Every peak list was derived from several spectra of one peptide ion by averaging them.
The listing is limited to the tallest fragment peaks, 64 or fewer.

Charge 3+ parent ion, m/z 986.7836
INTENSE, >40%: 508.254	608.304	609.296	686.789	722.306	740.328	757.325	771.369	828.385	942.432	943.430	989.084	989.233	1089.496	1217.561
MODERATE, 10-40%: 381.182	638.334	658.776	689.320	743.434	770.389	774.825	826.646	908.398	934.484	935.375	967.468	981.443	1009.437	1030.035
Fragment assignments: 608.304 y5, 771.369 y6 +Y, 828.385 y7 +G, 942.432 y8 +N, 1089.496 y9 +F, 1217.561 y10 +Q, 508.254 b5, 609.296 b6 +T, 740.328 b7 +M, 722.306 b7-H2O, 943.430 y8 iso1
Leading candidate: GFGFVTMSSAEEAGAAVEQFNGYTFQGR
Chance of being right: 90%
Other contenders: n/a
Calculated monoisotopic mass: 2957.3290 Da
Bond coverage: 9 of 27

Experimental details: The analysed material came from Zea mays. Ion dissociation was performed by CID.